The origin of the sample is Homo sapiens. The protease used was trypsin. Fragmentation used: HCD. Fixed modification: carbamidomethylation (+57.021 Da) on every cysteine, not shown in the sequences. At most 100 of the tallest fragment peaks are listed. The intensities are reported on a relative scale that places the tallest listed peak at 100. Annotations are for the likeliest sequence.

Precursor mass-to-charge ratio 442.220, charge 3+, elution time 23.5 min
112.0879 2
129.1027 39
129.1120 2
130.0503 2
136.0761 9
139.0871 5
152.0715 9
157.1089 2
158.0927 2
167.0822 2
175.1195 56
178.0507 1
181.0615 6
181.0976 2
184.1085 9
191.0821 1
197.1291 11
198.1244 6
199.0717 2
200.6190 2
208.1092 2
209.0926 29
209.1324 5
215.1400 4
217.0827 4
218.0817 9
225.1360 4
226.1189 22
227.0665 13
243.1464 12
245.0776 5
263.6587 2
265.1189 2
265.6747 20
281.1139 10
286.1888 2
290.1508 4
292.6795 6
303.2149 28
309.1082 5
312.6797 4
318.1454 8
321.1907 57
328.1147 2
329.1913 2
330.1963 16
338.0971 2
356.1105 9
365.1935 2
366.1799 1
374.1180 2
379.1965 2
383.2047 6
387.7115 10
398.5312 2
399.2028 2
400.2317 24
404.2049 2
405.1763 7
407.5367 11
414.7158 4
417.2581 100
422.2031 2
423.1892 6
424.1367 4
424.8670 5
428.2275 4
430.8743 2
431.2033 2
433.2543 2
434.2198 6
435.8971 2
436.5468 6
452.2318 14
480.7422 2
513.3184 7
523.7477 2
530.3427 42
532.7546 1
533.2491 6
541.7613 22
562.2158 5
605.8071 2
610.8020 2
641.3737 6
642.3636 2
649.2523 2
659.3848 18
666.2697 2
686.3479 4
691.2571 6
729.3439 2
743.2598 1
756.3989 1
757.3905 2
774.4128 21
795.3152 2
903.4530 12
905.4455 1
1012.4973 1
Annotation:
y1 175.1195
y2 303.2149
y3 417.2581
y3^2+ 209.1324
y4 530.3427
y4^2+ 265.6747
y5 659.3848
y5^2+ 330.1963
y6 774.4128
y6^2+ 387.7115
y7 903.4530
y7^2+ 452.2318
b3 422.2031
b5 666.2697
b6 795.3152
y1-18 157.1089
y1-17 158.0927
y2-17 286.1888
y3-17 400.2317
y3-17^2+ 200.6190
y4-17 513.3184
y5-18 641.3737
y5-17 642.3636
y5-18^2+ 321.1907
y6-18 756.3989
y6-17 757.3905
y6-17^2+ 379.1965
b3-17 405.1763
b5-17 649.2523
p-17^3+ 436.5468
internal ED-28 217.0827
internal ED-18 227.0665
internal NK 243.1464
internal ED 245.0776
internal EDE-18 356.1105
internal EDE 374.1180
imm(R-17) 112.0879
imm(Y) 136.0761
Putative peptide: [+43.0058]-SKYEDEINKR, 90%
PTMs: carbamylation on the N-terminus | Chemical formula: C55H89N17O21 | Calculated monoisotopic mass: 1323.6419 Da | Intensity explained: 61% | Residues whose order the peaks leave open: S1-Y3